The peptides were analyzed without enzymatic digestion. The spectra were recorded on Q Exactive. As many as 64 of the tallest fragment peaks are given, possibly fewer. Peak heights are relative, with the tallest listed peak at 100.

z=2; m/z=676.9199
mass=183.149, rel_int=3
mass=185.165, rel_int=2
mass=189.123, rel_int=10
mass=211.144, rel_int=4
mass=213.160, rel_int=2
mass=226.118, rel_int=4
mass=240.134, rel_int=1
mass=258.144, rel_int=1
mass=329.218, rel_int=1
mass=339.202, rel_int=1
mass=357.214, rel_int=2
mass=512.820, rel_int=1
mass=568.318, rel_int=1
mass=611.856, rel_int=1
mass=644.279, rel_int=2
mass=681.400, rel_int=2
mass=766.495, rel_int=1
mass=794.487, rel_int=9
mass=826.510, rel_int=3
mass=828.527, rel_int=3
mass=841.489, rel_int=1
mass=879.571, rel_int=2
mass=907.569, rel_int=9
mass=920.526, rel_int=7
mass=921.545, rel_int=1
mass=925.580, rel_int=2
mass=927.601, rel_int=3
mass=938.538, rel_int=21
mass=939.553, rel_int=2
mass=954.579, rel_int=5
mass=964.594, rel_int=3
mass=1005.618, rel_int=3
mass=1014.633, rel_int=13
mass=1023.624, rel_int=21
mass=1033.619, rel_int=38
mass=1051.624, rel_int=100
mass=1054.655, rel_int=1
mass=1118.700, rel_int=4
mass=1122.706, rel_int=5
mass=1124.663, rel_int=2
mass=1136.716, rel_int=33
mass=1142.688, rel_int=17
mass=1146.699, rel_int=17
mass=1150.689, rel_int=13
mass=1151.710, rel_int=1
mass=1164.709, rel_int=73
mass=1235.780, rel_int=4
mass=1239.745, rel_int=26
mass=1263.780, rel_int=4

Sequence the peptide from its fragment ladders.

Charge 2+ and m/z 676.9199 put the neutral mass of the precursor at 1351.825 Da.

y series, C-terminal residue first, counted from water plus a proton (19.018):
y2 189.123: +170.105 = a mass that would fit A + V, or G + L/I
y ion 828.527: +639.404 = a stretch of undetermined residues
y ion 927.601: +99.074 = V
y ion 1014.633: +87.032 = S
y ion 1142.688: +128.055 = Q
y ion 1239.745: +97.057 = P
What remains between the final y ion and the whole peptide (MH+)? 113.09 = L/I

b-ion ladder, read starting at the N-terminus, from a single proton (1.007):
b2 211.144: +210.137 = a mass that would fit L/I + P
b3 339.202: +128.058 = Q
b ion 681.400: +342.198 = a mass that would fit R + W
b ion 794.487: +113.087 = L/I
b ion 907.569: +113.082 = L/I
b ion 964.594: +57.025 = G
b ion 1051.624: +87.030 = S
b ion 1164.709: +113.085 = L/I
b ion 1263.780: +99.071 = V
Mass difference, last b ion to MH+ minus H2O: 71.04 = A

Between the cleavages of b 681.400 and y 828.527, by the precursor mass: 156.09 = R

Peptide: IPQSVRILGSLVA | calculated mass: 1351.819 Da. Note that the steps do not separate L from I.

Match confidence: high
Marked peaks: 183.149 -> a2 | 185.165 -> internal LV-CO | 189.123 -> y2 | 211.144 -> b2 | 213.160 -> internal LV | 226.118 -> internal PQ | 240.134 -> internal LGS-H2O | 258.144 -> internal LGS | 339.202 -> b3 | 357.214 -> internal GSLV | 568.318 -> internal PQSVR | 611.856 -> y12-NH3 2+ | 681.400 -> b6 | 766.495 -> a7 | 794.487 -> b7 | 828.527 -> y8 | 879.571 -> a8 | 907.569 -> b8 | 927.601 -> y9 | 964.594 -> b9 | 1014.633 -> y10 | 1023.624 -> a10 | 1033.619 -> b10-H2O | 1051.624 -> b10 | 1136.716 -> a11 | 1142.688 -> y11 | 1146.699 -> b11-H2O | 1164.709 -> b11 | 1235.780 -> a12 | 1239.745 -> y12 | 1263.780 -> b12